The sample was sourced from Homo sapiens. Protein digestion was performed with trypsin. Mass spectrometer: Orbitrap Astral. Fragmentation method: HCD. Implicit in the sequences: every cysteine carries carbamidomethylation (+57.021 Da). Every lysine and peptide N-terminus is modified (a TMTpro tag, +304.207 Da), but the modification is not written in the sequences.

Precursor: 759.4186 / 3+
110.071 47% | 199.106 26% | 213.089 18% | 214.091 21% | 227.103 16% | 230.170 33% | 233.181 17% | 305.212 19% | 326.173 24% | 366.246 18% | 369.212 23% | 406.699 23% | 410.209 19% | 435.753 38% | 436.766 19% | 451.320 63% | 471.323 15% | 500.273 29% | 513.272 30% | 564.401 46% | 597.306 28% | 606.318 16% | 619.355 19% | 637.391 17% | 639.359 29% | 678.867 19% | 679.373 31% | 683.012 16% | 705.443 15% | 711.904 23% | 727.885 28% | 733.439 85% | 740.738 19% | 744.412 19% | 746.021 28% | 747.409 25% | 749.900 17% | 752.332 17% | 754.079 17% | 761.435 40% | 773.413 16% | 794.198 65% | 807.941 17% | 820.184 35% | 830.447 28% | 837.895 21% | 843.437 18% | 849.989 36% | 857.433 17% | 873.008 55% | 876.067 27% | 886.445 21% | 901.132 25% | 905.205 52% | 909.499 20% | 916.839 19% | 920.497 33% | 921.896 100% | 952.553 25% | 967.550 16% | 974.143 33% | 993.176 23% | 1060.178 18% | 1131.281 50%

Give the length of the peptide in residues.
Peptide length = 14 residues.

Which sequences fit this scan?
TEVVHEPDIEQMLK [99%]

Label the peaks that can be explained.
110.071 = Imm-H, 305.212 = whole tag, 326.173 = internal PDI, 435.753 = b5++, 451.320 = y1, 500.273 = b6++, 564.401 = y2, 597.306 = b8-H2O++, 606.318 = b8++, 639.359 = y8++, 705.443 = a4, 733.439 = b4, 952.553 = y5